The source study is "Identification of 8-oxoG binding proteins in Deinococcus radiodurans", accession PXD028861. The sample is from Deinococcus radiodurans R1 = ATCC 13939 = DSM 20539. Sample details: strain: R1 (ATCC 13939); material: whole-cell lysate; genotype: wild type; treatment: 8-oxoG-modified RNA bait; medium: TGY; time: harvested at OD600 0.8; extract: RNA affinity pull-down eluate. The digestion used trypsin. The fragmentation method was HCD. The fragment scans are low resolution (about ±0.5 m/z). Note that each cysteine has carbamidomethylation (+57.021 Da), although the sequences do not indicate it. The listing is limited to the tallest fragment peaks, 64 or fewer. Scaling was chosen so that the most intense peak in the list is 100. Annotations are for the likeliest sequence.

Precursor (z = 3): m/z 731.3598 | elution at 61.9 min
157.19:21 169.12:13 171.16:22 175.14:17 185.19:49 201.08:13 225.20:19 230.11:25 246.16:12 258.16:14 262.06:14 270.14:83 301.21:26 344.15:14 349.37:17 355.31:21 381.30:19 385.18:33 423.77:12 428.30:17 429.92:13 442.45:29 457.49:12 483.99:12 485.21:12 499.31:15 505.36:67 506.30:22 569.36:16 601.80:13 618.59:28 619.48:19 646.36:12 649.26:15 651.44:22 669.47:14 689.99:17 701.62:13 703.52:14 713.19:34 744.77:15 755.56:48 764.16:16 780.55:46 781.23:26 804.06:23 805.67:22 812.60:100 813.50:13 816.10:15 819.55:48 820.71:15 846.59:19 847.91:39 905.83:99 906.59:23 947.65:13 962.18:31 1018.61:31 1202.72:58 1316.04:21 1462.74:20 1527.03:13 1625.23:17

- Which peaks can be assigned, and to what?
  175.14 is y1, 246.16 is y2, 819.55 is y7, 947.65 is y8, 764.16 is y13²⁺, 812.60 is y14²⁺, 847.91 is y15²⁺, 905.83 is y16²⁺, 962.18 is y17²⁺, 171.16 is b2, 270.14 is b3, 569.36 is b6, 157.19 is y1-H2O, 355.31 is a4, 820.71 is y7 M+1

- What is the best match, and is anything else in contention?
  LGVIDAPGDDYEKGQM(+15.99)QLAR, probability 0.99

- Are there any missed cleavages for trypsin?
  1 altogether: after K13.